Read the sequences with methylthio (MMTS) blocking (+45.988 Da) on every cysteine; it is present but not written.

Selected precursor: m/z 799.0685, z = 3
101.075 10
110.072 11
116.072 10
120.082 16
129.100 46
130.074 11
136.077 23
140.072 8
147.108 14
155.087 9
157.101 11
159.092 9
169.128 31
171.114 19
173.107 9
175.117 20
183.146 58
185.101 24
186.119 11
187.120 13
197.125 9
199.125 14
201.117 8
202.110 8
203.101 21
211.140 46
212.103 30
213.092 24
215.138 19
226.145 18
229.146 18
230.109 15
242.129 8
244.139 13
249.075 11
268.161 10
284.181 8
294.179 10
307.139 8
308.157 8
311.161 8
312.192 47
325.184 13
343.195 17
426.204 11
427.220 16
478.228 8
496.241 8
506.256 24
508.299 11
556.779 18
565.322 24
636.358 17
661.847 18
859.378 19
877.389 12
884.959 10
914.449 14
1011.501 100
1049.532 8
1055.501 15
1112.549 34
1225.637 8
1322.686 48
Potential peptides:
* QTLTSSDSGPVPITPDYAGPHVR, 99%
Modified residues: none | Chemical formula: C104H163N29O36 | Precursor error: +0.9 ppm | Share of listed intensity explained: 48% | Backbone bonds with an ion: 11 of 22 | From protein: Acylamino-acid-releasing enzyme (LOC102598172, M1AEU6) | Position in protein: 103-125 | Organism: Solanum tuberosum | Order not fixed by the main ion series: Q1-L3, T4-G9, P10-V11, D16-Y17, P20-V22
Peak assignments: imm(H) (110.072); imm(Y) (136.077); y1 (175.117); b2-H2O (212.103); int(TL) (215.138); int(PVP) (294.179); int(PIT) (312.192); b3-H2O (325.184); b3 (343.195); b4-NH3 (427.220); y9++ (506.256); y4 (508.299); y10++ (556.779); y5 (565.322); y6 (636.358); y12++ (661.847); b9-H2O (859.378); b9 (877.389); y8 (914.449); y9 (1011.501); b11-H2O (1055.501); y10 (1112.549); y11 (1225.637); y12 (1322.686)

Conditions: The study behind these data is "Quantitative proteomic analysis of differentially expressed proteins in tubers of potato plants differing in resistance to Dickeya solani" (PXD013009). Taxonomy: Solanum tuberosum. The study compares tuber proteomes of potato cultivars and diploid Solanum hybrid clones that are highly resistant or susceptible to the soft-rot bacterium Dickeya solani. Tubers were wounded and inoculated with bacteria, mock-inoculated with water, or left intact, and sampled 8 hours later for label-free proteomics. Sample conditions: material: tuber tissue. The digestion used trypsin. Measured on Q Exactive.